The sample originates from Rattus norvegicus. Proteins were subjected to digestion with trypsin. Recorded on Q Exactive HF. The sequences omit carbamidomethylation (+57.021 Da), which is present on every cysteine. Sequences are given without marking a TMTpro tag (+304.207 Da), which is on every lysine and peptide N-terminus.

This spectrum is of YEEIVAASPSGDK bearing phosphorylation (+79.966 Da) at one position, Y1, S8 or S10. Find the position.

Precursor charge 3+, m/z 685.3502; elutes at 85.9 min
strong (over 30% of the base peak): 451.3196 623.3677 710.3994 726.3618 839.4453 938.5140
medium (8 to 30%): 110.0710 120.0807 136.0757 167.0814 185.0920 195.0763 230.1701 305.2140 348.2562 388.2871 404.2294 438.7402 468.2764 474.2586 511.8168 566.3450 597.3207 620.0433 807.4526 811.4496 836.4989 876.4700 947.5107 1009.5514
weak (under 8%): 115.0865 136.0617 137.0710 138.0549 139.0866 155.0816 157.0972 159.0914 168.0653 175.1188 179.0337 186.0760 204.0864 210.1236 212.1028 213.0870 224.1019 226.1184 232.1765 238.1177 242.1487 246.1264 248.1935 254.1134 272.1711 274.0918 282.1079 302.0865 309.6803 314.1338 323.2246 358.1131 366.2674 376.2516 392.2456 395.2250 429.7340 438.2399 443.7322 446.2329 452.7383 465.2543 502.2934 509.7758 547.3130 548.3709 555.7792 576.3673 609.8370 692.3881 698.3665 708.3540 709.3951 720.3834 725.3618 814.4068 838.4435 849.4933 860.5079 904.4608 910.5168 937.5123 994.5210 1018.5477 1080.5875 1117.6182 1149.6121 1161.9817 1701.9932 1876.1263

S8 fits y5^2 at 404.2294, y4 at 710.3994 and y5 at 807.4526; the alternative, S10, fails to. Agreement with b3 at 726.3618, b4 at 839.4453 and b5 at 938.5140 is found for S8 but not for Y1. The peptide is YEEIVAAS[Phospho]PSGDK, with the modification on S8.

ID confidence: high, 99%
Interpreted peaks: 136.0757 imm Y, 157.0972 internal PS-CO, 167.0814 internal PS-H2O, 185.0920 internal PS, 242.1487 internal VAA, 305.2140 cleaved tag, 395.2250 y5-H2O^2, 404.2294 y5^2, 438.7402 y6-H3PO4^2, 451.3196 y1, 468.2764 b1, 474.2586 y7-H3PO4^2, 509.7758 y8-H3PO4^2, 566.3450 y2, 597.3207 b2, 623.3677 y3, 692.3881 y4-H2O, 698.3665 a3, 708.3540 b3-H2O, 710.3994 y4, 726.3618 b3, 807.4526 y5, 811.4496 a4, 839.4453 b4, 876.4700 y6-H3PO4, 910.5168 a5, 938.5140 b5, 947.5107 y7-H3PO4, 1009.5514 b6, 1018.5477 y8-H3PO4, 1080.5875 b7, 1117.6182 y9-H3PO4, 1149.6121 b8-H3PO4